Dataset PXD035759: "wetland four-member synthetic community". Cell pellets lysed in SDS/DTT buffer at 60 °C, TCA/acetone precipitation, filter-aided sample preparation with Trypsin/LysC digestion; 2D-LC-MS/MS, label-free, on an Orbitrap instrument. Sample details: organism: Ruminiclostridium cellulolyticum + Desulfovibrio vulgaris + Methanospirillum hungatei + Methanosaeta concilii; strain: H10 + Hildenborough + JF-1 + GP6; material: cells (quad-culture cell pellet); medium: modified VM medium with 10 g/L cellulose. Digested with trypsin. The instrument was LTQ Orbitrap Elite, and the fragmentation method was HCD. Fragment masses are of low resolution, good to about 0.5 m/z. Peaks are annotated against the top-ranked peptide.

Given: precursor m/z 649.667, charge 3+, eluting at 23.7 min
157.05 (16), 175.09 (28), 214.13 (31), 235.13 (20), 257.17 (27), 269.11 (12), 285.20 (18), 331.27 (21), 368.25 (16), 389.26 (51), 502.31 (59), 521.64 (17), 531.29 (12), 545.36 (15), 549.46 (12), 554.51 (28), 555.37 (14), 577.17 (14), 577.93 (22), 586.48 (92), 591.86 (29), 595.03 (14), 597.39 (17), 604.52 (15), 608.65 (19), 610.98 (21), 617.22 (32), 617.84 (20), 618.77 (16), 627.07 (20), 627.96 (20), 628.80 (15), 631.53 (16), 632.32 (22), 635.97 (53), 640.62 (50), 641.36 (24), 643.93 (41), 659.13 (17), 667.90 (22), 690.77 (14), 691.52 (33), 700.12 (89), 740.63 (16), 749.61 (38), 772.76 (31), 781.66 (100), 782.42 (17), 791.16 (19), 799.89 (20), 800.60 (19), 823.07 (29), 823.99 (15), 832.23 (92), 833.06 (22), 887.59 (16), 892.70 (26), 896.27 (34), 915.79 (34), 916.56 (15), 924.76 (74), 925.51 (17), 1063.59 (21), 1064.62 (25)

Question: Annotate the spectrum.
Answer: b2 (157.05), y1 (175.09), b3 (214.13), a4 (257.17), b4 (285.20), y2 (331.27), b5-H2O (368.25), b6-H2O (531.29), y9++ (586.48), b16+++ or y15-H2O+++ (591.86), y10++ (635.97), precursor-H2O+++ (643.93), y11++ (700.12), y12++ (781.66), b15-H2O++ (799.89), y13++ (832.23), y15++ (896.27), y16++ (924.76)

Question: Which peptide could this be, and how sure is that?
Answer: VGGATYQVPM[+15.9949]EVRPDRR
How sure: near certain, 99%